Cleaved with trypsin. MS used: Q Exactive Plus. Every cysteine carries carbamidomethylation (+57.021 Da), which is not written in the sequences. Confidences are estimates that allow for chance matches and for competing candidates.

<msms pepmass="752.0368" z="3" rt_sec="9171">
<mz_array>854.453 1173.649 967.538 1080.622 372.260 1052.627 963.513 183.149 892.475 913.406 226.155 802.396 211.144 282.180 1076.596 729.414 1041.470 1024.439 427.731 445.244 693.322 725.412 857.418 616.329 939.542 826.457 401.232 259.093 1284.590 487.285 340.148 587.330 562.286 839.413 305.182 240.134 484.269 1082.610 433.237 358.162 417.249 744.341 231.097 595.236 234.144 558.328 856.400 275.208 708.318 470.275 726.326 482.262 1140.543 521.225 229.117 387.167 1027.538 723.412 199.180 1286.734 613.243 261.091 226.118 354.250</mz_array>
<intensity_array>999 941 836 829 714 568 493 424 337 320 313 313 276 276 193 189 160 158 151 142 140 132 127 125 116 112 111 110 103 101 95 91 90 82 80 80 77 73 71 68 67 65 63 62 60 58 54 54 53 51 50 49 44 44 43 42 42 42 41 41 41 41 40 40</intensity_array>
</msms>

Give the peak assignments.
[(234.144, "y2+"), (305.182, "y3+"), (433.237, "y4+"), (562.286, "y5+"), (693.322, "y6+"), (856.400, "y7+"), (913.406, "y8+"), (1041.470, "y9+"), (1140.543, "y10+"), (1284.590, "y12+"), (259.093, "b2+"), (358.162, "b3+"), (744.341, "b7+"), (857.418, "b8+"), (1027.538, "b10+"), (1024.439, "y9-NH3+"), (340.148, "b3-H2O+"), (613.243, "b6-H2O+"), (726.326, "b7-H2O+"), (839.413, "b8-H2O+"), (231.097, "a2+")]

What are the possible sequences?
EEVEGSLLLGSVQGYMEQASK
Estimated confidence: almost certain
Could also be: none close

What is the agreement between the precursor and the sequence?
Error in ppm: +2.3 (calculated m/z 752.0351).